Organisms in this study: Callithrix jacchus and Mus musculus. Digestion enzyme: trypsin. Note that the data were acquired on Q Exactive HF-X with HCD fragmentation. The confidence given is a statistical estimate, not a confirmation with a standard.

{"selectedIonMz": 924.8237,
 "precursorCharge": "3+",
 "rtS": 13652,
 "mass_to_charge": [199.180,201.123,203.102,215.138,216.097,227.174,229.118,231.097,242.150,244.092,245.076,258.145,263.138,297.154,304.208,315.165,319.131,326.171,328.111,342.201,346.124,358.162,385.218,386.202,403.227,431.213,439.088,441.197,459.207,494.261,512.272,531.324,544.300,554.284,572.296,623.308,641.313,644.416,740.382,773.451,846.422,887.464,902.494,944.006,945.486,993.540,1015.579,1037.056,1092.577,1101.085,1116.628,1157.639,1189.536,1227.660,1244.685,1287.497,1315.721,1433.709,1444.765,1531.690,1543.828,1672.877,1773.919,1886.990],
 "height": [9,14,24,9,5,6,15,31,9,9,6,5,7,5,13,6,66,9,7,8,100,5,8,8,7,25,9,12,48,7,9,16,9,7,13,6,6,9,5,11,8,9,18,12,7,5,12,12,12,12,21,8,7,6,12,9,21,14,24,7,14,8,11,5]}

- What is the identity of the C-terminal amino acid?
  K, lysine.

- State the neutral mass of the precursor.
  In daltons, 2771.449, from (m/z − 1.00728) × 3.

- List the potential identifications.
  TEDLIQSVLTEVEAQTIEELKQQK
Match confidence: almost certain

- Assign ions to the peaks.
  LI-CO internal at 199.180; DL-CO internal at 201.123; a2 at 203.102; LT internal at 215.138; QS internal at 216.097; LI internal at 227.174; DL internal at 229.118; b2 at 231.097; IQ internal at 242.150; ED internal at 245.076; y2-NH3 at 258.145; QSV-H2O internal at 297.154; QSV internal at 315.165; b3-H2O at 328.111; DLI internal at 342.201; b3 at 346.124; EDL internal at 358.162; y3-H2O at 385.218; y3-NH3 at 386.202; y3 at 403.227; a4 at 431.213; b4-H2O at 441.197; b4 at 459.207; y4 at 531.324; a5 at 544.300; b5-H2O at 554.284; b5 at 572.296; y6 at 773.451; y15^2 at 887.464; y7 at 902.494; y16^2 at 944.006; y17^2 at 993.540; y8 at 1015.579; y18^2 at 1037.056; y19-NH3^2 at 1092.577; y19^2 at 1101.085; y9 at 1116.628; y10-NH3 at 1227.660; y10 at 1244.685; y11 at 1315.721; y12 at 1444.765; y13 at 1543.828; y14 at 1672.877; y15 at 1773.919; y16 at 1886.990

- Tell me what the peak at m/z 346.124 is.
  The m/z 346.124 peak is b3, meaning the first 3 residues (TED), charge 1+.